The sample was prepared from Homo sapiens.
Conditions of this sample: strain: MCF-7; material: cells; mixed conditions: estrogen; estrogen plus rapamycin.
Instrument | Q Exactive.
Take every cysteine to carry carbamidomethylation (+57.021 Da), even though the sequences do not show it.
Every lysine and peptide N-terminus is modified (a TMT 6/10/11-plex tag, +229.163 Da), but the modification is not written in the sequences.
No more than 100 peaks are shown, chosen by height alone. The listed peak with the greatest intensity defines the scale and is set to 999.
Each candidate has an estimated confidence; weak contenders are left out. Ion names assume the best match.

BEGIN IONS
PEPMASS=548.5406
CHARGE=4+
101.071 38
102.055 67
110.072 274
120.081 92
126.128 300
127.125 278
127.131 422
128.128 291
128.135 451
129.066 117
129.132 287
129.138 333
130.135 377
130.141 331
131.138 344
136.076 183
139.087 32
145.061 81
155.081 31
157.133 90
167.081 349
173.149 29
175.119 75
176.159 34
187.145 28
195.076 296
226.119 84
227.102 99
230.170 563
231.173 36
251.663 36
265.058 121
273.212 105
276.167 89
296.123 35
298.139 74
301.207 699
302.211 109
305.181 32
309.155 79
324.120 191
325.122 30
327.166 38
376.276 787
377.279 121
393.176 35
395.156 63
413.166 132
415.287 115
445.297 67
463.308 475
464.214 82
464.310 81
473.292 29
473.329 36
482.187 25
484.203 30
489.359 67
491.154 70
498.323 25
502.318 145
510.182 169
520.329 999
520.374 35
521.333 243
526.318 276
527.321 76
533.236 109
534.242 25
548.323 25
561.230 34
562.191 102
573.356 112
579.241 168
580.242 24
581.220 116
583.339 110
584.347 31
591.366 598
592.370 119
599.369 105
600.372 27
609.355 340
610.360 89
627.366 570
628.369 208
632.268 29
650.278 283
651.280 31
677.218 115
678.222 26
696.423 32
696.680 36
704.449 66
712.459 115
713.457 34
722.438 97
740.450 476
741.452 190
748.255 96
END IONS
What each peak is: 376.276 is y1, 463.308 is y2, 520.329 is y3, 591.366 is y4, 704.449 is y5, 301.207 is b1, 526.318 is b3, 627.366 is b4, 740.450 is b5, 445.297 is y2-H2O, 502.318 is y3-H2O, 251.663 is y3-H2O^2, 573.356 is y4-H2O, 609.355 is b4-H2O, 722.438 is b5-H2O, 273.212 is a1, 498.323 is a3, 599.369 is a4, 712.459 is a5, 129.066 is AG internal, 145.061 is GS internal, 226.119 is PQ internal, 227.102 is PE internal, 265.058 is PS[+79.9663] internal, 298.139 is PEA internal, 309.155 is PQT-H2O internal, 327.166 is PQT internal, 413.166 is PEAD internal, 484.203 is PEADA internal, 491.154 is PS[+79.9663]PE internal, 562.191 is PS[+79.9663]PEA internal, 677.218 is PS[+79.9663]PEAD internal, 101.071 is imm. Q, 102.055 is imm. E, 230.170 is intact tag, 126.128 is tag reporter, 127.125 is tag reporter, 127.131 is tag reporter, 128.128 is tag reporter, 128.135 is tag reporter, 129.132 is tag reporter, 129.138 is tag reporter, 130.135 is tag reporter, 130.141 is tag reporter, 131.138 is tag reporter, 231.173 is intact tag M+1, 302.211 is b1 M+1, 377.279 is y1 M+1, 464.310 is y2 M+1, 521.333 is y3 M+1, 527.321 is b3 M+1, 592.370 is y4 M+1, 600.372 is a4 M+1, 610.360 is b4-H2O M+1, 628.369 is b4 M+1, 678.222 is PS[+79.9663]PEAD internal M+1, 713.457 is a5 M+1, 741.452 is b5 M+1
Proposed peptide: APQTLPS[+79.9663]PEADALAGSK (99%)
PTMs: phosphorylation on S7; Calculated mass: 2190.1339 Da; Mass error: -0.3 ppm; Source protein: Homeobox protein Hox-C9 (HOXC9, P31274); Organism: Homo sapiens; Stretches of unproven order: P2-Q3, P6-A12